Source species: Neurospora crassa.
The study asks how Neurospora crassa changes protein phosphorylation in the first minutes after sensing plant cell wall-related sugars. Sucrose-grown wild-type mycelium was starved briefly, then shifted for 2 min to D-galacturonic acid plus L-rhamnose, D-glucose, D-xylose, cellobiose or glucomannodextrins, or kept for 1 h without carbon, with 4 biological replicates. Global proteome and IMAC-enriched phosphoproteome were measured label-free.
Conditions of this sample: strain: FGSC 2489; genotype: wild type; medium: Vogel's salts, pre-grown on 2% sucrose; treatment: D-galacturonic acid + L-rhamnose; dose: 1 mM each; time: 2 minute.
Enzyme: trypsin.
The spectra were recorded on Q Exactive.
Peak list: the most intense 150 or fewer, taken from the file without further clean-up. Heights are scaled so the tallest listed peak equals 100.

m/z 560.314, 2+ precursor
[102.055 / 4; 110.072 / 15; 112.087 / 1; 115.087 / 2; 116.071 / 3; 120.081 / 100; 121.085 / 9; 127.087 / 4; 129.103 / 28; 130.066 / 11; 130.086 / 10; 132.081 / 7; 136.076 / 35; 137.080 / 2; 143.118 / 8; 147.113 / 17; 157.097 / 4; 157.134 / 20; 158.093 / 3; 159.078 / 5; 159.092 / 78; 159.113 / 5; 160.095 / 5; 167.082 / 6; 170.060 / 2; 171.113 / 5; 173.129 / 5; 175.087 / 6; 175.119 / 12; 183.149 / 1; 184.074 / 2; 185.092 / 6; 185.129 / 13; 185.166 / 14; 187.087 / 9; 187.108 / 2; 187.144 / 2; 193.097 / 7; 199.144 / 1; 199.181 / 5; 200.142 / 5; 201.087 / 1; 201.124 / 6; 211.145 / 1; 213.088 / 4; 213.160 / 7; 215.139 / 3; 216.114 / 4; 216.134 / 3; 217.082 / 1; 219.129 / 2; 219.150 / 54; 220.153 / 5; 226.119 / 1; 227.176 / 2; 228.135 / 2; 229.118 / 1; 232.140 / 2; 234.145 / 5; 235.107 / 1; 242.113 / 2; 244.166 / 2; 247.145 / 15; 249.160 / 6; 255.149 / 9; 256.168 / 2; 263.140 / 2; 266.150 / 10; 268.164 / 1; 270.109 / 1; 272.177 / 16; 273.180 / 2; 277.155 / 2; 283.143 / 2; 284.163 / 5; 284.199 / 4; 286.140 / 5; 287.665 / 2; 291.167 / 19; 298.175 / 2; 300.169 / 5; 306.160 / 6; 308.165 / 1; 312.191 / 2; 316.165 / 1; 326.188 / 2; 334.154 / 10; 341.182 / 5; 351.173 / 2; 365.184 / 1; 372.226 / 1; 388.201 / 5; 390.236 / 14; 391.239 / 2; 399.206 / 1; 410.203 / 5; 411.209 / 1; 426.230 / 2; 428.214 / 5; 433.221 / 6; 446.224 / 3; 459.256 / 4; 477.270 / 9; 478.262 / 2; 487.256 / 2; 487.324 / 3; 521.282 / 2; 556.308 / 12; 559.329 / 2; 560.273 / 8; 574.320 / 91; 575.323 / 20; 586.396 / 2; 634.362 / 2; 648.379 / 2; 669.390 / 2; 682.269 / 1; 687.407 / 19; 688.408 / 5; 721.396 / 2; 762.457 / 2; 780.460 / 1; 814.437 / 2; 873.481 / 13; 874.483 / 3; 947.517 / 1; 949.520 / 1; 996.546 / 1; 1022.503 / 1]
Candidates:
#1 VFWLPSVGSK - 99%
PTMs: none
Molecular formula: C55H82N12O13
Matched intensity: 65%
From protein: Phosphoribosylformylglycinamidine synthase (NCU08685, Q7S8V0)
Residues: 669-678
Precursor neutral mass: 1118.613 Da
Residues whose order the peaks leave open: V1-F2
Peak identities: 147.113 y1 +K; 234.145 y2 +S; 291.167 y3 +G; 390.236 y4 +V; 477.270 y5 +S; 574.320 y6 +P; 287.665 y6 2+; 687.407 y7 +L; 873.481 y8 +W; 247.145 b2 +VF; 433.221 b3 +W; 129.103 y1-H2O; 130.086 y1-NH3; 216.134 y2-H2O; 372.226 y4-H2O; 459.256 y5-H2O; 556.308 y6-H2O; 669.390 y7-H2O; 219.150 a2; 157.097 int(VG); 159.113 int(SV-CO); 167.082 int(PS-H2O); 183.149 int(LP-CO); 185.092 int(PS); 187.108 int(SV); 211.145 int(LP); 266.150 int(PSV-H2O); 272.177 int(WL-CO); 284.163 int(PSV); 298.175 int(LPS); 300.169 int(WL); 306.160 int(FW-CO); 334.154 int(FW); 341.182 int(PSVG); 428.214 int(PSVGS); 120.081 immonium F; 159.092 immonium W; 121.085 immonium F isotope; 160.095 immonium W isotope; 220.153 a2 isotope; 273.180 int(WL-CO) isotope; 391.239 y4 isotope; 575.323 y6 isotope; 688.408 y7 isotope; 874.483 y8 isotope